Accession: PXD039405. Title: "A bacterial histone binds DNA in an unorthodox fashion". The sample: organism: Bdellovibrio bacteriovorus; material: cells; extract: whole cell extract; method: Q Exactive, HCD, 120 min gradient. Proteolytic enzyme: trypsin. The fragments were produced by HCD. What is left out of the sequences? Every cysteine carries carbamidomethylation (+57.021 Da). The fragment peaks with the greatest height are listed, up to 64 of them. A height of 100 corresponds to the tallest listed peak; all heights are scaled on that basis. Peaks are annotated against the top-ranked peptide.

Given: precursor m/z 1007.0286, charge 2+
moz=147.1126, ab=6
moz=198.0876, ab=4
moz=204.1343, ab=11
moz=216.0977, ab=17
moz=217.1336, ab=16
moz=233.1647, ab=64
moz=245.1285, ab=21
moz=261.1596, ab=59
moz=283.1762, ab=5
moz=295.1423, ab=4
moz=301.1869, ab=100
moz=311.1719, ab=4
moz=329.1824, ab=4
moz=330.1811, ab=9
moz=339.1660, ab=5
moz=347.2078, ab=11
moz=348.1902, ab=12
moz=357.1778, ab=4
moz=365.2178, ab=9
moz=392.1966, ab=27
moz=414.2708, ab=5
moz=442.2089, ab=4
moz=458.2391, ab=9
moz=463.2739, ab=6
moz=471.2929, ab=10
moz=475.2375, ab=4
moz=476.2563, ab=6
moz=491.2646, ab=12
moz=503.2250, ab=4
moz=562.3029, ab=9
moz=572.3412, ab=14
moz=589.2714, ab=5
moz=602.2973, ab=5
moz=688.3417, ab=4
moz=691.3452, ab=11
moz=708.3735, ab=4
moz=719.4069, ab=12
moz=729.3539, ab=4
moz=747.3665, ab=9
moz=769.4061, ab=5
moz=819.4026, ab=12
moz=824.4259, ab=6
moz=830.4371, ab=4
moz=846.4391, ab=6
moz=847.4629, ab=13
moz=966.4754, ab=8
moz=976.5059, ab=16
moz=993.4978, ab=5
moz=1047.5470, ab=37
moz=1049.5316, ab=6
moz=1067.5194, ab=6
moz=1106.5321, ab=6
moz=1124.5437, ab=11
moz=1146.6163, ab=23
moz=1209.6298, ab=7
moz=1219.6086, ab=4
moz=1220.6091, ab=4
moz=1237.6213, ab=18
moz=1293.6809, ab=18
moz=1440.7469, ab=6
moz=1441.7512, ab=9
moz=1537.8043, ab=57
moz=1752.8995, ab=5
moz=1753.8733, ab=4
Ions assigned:
y3: 301.1869
a2: 233.1647
b2: 261.1596
y14: 1537.8043
y10: 1047.5470
int PFF: 392.1966
y11: 1146.6163
int PF: 245.1285
y12: 1293.6809
int SQ: 216.0977
y9: 976.5059
int PF-28: 217.1336
y6: 572.3412
y8: 847.4629
y7: 719.4069
b3: 348.1902
int PFFV: 491.2646
y2: 204.1343
int PFFVAE: 691.3452
y5: 471.2929
b4-18: 458.2391
b3-18: 330.1811
y13 isotope: 1441.7512
int PFFVA: 562.3029
y13: 1440.7469
y1: 147.1126
y15-18^2: 824.4259
y4: 414.2708
y3-18: 283.1762
y14^2: 769.4061
y16: 1752.8995
int FF: 295.1423
int LSQ-18: 311.1719
int SQ-18: 198.0876
y8-17: 830.4371
int LSQ: 329.1824
ID: FLSQPFFVAEQFTGLPGK - 99%
Modified residues: none
Error: +0.9 ppm
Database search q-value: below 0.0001
Species: Bdellovibrio bacteriovorus